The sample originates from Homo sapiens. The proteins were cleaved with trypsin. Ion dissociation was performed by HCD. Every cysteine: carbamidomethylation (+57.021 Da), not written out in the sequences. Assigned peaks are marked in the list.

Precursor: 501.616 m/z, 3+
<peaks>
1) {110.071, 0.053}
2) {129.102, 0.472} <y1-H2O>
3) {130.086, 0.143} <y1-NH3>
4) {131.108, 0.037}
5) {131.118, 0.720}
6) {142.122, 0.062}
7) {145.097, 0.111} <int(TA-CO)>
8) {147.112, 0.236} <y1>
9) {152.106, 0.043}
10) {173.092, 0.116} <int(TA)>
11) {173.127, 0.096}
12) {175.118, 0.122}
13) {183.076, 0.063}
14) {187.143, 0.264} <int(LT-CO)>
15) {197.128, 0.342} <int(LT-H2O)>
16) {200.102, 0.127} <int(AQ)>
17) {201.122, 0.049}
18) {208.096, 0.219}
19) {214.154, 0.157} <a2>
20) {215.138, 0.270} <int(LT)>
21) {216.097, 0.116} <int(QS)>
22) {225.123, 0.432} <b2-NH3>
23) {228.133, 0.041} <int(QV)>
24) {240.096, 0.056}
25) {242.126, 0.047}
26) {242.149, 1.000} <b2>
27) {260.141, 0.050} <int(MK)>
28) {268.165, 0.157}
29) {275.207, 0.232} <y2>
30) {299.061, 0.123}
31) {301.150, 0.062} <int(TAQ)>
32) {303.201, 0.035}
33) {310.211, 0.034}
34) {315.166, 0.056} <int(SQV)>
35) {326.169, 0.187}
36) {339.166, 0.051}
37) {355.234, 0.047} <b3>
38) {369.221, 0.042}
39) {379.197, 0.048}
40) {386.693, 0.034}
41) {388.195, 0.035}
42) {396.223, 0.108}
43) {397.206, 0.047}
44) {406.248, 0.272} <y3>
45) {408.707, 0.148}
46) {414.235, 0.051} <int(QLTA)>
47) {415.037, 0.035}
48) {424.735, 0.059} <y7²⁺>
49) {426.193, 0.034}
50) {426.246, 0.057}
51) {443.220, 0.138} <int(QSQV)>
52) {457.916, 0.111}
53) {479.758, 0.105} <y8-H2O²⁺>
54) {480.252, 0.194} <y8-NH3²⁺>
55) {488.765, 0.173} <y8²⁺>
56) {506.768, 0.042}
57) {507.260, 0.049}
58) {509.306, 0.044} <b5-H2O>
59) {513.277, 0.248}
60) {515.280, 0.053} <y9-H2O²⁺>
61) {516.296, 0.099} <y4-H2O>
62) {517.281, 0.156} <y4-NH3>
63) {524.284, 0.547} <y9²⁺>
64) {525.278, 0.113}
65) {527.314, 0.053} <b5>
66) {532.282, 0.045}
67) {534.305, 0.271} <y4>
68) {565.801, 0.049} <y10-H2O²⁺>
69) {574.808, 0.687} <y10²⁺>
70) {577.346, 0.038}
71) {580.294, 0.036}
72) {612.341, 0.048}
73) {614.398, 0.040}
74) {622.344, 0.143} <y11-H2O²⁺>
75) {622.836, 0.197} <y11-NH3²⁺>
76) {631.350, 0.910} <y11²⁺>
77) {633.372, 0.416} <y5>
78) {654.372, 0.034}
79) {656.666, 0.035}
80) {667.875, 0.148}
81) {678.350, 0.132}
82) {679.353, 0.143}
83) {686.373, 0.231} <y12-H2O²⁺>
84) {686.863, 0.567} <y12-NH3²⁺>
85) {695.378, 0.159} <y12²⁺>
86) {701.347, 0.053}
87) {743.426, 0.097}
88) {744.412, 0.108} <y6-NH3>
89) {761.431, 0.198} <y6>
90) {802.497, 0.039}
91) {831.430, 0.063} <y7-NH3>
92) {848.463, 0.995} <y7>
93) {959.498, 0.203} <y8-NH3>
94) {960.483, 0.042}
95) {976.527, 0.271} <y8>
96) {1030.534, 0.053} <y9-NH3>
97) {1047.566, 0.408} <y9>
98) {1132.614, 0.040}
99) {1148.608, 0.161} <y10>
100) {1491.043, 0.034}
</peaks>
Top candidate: LQLTAQSQVQMKK
Reliability: 99%
Modified residues: none | Calculated mass: 1501.8286 Da | Explained intensity: 74% | Protein: Menin (MEN1, O00255) | Position in protein: 577-589 | Observed mass: 1501.826 Da | Stretches of unproven order: none